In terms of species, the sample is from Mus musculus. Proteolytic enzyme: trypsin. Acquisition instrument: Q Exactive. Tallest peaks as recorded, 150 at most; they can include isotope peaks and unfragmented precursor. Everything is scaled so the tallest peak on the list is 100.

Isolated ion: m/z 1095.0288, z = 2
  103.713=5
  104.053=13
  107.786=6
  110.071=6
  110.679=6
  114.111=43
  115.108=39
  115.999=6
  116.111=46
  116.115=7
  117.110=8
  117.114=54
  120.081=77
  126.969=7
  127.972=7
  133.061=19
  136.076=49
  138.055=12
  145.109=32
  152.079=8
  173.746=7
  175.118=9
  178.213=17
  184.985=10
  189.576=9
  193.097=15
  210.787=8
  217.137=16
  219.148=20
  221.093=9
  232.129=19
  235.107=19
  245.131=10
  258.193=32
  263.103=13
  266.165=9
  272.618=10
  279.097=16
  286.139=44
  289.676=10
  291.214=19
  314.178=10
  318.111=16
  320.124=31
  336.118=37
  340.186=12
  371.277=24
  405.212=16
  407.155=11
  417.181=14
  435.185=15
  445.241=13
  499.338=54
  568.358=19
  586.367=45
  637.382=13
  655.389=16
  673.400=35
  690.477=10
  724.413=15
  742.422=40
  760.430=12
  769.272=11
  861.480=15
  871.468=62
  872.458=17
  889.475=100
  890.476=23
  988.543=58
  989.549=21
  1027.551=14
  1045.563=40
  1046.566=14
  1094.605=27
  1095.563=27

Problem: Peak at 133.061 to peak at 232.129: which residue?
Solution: Delta = 99.068; match: valine (V) (residue mass 99.068).

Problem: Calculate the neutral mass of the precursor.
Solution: 2188.043 Da, i.e. (m/z − 1.00728) × 2.

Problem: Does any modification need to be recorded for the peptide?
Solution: Yes, the peptide is modified: an iTRAQ 4-plex tag on the N-terminus.

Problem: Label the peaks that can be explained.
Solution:
  133.061 y1
  232.129 y2
  258.193 b1
  371.277 b2
  499.338 b3
  586.367 b4
  673.400 b5
  760.430 b6
  889.475 b7
  988.543 b8
  1045.563 b9
  568.358 b4-H2O
  655.389 b5-H2O
  742.422 b6-H2O
  871.468 b7-H2O
  1027.551 b9-H2O
  861.480 a7
  193.097 GY-CO internal
  217.137 ML-CO internal
  221.093 GY internal
  235.107 DF-CO internal
  245.131 ML internal
  263.103 DF internal
  279.097 YD internal
  286.139 EVG internal
  318.111 DAM internal
  320.124 GDF internal
  336.118 GYD internal
  407.155 GYDA internal
  417.181 MLGD internal
  435.185 VGYD internal
  104.053 M immonium
  120.081 F immonium
  136.076 Y immonium
  145.109 cleaved tag
  114.111 reporter ion
  115.108 reporter ion
  116.111 reporter ion
  116.115 reporter ion
  117.110 reporter ion
  117.114 reporter ion
  890.476 b7+i
  989.549 b8+i
  1046.566 b9+i

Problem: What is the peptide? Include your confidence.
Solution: [iTRAQ4plex]-ILQSSSEVGYDAMLGDFVN (confidence 99%)

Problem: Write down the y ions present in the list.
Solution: y1 and y2.

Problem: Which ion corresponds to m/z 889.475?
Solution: The ion at m/z 889.475 is b7, corresponding to the first 7 residues (ILQSSSE), charge 1+.

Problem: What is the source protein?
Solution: 60 kDa heat shock protein, mitochondrial (Hspd1, P63038), residues 494 to 512.

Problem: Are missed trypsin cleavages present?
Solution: Missed cleavages: none.